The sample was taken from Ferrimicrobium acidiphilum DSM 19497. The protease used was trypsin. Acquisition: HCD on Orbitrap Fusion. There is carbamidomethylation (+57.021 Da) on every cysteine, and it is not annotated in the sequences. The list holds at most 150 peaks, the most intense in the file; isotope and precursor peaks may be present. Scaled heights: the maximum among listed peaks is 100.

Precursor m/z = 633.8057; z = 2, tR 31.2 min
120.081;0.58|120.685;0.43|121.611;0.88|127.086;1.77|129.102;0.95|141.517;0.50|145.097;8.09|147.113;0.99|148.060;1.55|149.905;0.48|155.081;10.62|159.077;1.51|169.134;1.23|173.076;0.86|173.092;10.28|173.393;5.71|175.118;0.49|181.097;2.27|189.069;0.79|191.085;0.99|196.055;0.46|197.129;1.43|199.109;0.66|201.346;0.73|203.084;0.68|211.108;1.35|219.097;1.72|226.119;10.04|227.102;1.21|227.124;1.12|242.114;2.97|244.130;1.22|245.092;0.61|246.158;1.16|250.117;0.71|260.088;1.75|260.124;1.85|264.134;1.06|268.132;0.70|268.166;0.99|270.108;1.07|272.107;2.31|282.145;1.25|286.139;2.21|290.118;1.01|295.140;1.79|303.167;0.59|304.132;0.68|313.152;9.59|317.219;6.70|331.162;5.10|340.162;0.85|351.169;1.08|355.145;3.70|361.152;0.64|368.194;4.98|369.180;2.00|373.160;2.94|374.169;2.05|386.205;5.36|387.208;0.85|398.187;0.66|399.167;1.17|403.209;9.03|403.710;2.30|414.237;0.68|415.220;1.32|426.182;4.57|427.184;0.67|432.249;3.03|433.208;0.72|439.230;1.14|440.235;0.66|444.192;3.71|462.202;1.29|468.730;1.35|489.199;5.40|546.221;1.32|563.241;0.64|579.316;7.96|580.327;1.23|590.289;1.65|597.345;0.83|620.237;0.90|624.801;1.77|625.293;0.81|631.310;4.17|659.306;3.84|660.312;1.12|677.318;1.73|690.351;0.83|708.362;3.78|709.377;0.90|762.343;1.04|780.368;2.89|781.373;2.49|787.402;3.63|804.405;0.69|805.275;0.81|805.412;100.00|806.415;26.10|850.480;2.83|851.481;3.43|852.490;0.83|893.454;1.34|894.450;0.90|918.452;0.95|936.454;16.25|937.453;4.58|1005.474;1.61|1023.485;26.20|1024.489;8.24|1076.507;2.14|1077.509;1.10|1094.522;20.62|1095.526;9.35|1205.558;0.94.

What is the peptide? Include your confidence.
ATASMPEFDGLK - 99%

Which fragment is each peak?
147.113 y1, 317.219 y3, 432.249 y4, 579.316 y5, 708.362 y6, 805.412 y7, 403.209 y7++, 936.454 y8, 468.730 y8++, 1023.485 y9, 1094.522 y10, 173.092 b2, 244.130 b3, 331.162 b4, 462.202 b5, 129.102 y1-H2O, 414.237 y4-H2O, 415.220 y4-NH3, 690.351 y6-H2O, 787.402 y7-H2O, 1005.474 y9-H2O, 1076.507 y10-H2O, 155.081 b2-H2O, 226.119 b3-H2O, 313.152 b4-H2O, 444.192 b5-H2O, 145.097 a2, 303.167 a4, 624.801 p-H2O++, 625.293 p-NH3++, 159.077 internal AS, 199.109 internal PE-CO, 227.102 internal PE, 242.114 internal TAS-H2O, 260.124 internal TAS, 272.107 internal ASM-H2O, 286.139 internal DGL, 290.118 internal ASM, 374.169 internal PEF, 433.208 internal FDGL, 489.199 internal PEFD, 546.221 internal PEFDG, 659.306 internal PEFDGL, 120.081 immonium F, 227.124 b3-H2O iso1, 403.710 y7++ iso1, 660.312 internal PEFDGL iso1, 806.415 y7 iso1, 937.453 y8 iso1, 1024.489 y9 iso1, 1077.509 y10-H2O iso1, 1095.526 y10 iso1

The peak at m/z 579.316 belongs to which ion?
The peak at m/z 579.316 is y5: the last 5 residues (FDGLK), charge 1+.